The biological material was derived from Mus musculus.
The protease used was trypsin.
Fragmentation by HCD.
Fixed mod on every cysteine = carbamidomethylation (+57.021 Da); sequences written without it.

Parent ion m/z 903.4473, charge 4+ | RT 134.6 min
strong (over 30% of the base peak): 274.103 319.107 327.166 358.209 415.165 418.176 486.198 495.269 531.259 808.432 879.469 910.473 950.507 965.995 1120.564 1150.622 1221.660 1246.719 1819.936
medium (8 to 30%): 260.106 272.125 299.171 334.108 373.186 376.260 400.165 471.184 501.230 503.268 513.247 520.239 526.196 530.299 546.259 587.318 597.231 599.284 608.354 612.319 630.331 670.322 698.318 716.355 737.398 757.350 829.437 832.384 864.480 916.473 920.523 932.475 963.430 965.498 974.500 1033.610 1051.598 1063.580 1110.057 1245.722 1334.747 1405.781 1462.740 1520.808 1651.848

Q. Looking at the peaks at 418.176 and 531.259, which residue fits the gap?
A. The observed gap, 113.083, agrees with the residue mass of leucine or isoleucine (L/I), 113.084.

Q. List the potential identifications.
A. SACVLVSDMLGSATGDVQPAMDAIASLAAAELHPGGK
Confidence: 0.99

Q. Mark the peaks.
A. y4+ = 358.209, y13+ = 1221.660, y19++ = 910.473, y10+ = 950.507, y9+ = 879.469, y12+ = 1150.622, b3+ = 319.107, b5+ = 531.259, y19+ = 1819.936, b4+ = 418.176, internal PAMD = 415.165, internal TGD = 274.103, y20-NH3++ = 965.995, y8+ = 808.432, y5+ = 495.269, y20-H2O++ = 965.498, y14+ = 1334.747, b6+ = 630.331, b5-H2O+ = 513.247, y16+ = 1520.808, internal PAMDAI = 599.284, y7+ = 737.398, b4-H2O+ = 400.165, b9+ = 963.430, y6+ = 608.354, internal CV = 260.106, y15+ = 1405.781, b6-H2O+ = 612.319, internal SDM = 334.108, b8+ = 832.384, y17+ = 1651.848, y20++ = 974.500, y23++ = 1110.057, a5+ = 503.268, internal GDV = 272.125

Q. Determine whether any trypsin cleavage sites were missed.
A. There are none.

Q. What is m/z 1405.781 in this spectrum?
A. It is y15+ at m/z 1405.781: the last 15 residues (AIASLAAAELHPGGK), charge 1+.

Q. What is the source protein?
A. Pumilio homolog 3 (Pum3, Q8BKS9), residues 505 to 541.